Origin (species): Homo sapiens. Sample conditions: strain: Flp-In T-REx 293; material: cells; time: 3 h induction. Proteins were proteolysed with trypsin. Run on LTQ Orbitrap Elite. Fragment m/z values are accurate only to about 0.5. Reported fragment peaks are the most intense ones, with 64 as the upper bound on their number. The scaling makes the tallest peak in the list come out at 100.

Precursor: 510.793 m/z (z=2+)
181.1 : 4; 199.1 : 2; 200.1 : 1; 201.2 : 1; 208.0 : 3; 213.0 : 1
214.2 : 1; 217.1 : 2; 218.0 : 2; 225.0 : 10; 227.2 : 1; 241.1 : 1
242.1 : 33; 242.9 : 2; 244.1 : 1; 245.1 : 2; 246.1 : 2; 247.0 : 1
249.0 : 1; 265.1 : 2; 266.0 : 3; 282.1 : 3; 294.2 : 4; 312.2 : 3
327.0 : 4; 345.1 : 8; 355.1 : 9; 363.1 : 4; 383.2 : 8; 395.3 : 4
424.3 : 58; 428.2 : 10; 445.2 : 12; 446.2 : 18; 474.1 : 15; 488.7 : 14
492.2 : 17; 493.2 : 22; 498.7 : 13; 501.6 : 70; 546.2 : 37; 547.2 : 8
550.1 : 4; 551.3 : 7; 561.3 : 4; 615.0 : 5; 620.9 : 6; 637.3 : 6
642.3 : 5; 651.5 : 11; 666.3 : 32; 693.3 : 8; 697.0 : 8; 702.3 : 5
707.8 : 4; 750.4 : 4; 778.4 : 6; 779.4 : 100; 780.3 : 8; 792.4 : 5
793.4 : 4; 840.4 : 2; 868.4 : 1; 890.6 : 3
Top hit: LQIDEQLR[Label:13C(6)] (95%)
Mods: a heavy SILAC label on R8 | Chemical formula: C37[13C]6H75N13O15 | Calculated monoisotopic mass: 1019.5707 Da | Backbone bonds with an ion: 5 of 7 | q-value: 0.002 | Measured neutral mass: 1019.571 Da | Stretches of unproven order: L1-Q2, E5-Q6
Peak annotations: 181.1: y1+, 225.0: b2-NH3+, 242.1: b2+, 294.2: y2+, 355.1: b3+, 445.2: y7-H2O++, 501.6: precursor-H2O++, 551.3: y4+, 666.3: y5+, 779.4: y6+, 780.3: y6+ M+1, 840.4: b7+